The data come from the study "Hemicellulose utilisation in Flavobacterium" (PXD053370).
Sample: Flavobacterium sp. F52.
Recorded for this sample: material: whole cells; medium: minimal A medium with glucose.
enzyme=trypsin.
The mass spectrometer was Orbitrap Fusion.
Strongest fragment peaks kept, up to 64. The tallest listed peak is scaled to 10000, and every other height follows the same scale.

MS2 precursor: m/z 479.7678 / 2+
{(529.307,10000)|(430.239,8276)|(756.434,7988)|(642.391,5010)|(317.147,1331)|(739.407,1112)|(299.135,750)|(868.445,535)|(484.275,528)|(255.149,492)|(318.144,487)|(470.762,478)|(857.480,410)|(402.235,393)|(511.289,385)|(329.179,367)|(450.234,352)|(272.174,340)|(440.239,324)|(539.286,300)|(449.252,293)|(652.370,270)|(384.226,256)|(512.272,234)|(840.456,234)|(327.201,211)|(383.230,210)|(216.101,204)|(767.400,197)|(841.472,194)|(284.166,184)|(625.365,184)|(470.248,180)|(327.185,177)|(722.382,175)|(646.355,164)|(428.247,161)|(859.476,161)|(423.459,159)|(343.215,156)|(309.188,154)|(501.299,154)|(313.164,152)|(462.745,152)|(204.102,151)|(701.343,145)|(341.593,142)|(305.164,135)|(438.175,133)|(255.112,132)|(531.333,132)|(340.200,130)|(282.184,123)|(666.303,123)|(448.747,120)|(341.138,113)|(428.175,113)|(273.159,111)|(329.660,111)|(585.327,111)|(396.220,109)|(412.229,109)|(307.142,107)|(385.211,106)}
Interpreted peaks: 272.174 y(2) +PR; 343.215 y(3) +A; 430.239 y(4) +S; 642.391 y(6) +LV; 756.434 y(7) +N; 857.480 y(8) +T; 317.147 b(3) +TTN; 529.307 b(5) +LV; 255.149 y(2)-17; 412.229 y(4)-18; 625.365 y(6)-17; 739.407 y(7)-17; 840.456 y(8)-17; 299.135 b(3)-18; 511.289 b(5)-18; 512.272 b(5)-17; 767.400 b(8)-17; 470.762 parent-18^2; 327.201 internal NLV; 329.179 internal TNL; 428.247 internal TNLV
Putative peptide: TTNLVSAPR
Conf.: firm
Calculated monoisotopic mass: 957.5243 Da
Cleavages seen: 6 of 8
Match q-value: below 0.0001
Neutral mass: 957.521 Da
Order taken from the database: L4-V5, P8-R9